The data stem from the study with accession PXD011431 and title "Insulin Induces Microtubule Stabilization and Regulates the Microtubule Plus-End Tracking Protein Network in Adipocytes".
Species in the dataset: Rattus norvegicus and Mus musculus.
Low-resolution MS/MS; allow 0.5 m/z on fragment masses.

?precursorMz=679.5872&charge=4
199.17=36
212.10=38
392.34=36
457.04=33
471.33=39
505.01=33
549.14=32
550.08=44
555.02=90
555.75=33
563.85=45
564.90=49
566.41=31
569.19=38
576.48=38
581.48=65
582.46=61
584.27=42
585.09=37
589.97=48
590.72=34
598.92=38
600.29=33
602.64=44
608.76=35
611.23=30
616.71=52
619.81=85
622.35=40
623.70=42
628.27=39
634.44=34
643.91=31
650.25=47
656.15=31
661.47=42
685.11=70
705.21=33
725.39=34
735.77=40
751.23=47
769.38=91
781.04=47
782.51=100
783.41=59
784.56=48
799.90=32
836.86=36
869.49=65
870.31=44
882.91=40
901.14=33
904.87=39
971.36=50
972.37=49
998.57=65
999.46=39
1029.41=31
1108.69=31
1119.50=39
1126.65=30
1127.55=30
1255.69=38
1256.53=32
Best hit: SGISHSVTSDM[Oxidation]QTIEQESPTLAKPR
Confidence in the match: very strong, 99%
Could also be: none found
PTMs: oxidation on M11
Molecular formula: C112H187N33O43S
Theoretical neutral mass: 2714.3181 Da
Share of listed intensity explained: 32%
Measured neutral mass: 2714.320 Da
Order taken from the database: S1-S6, V7-T8, S9-D10, P19-T20, A22-R25
Assigned peaks:
471.33 y4
584.27 y5
782.51 y7
869.49 y8
998.57 y9
1126.65 y10
1255.69 y11
685.11 y12++
799.90 y14++
569.19 b6
769.38 b8
971.36 b10
623.70 b12++
566.41 y5-H2O
783.41 y7 M+1
870.31 y8 M+1
999.46 y9 M+1
1256.53 y11 M+1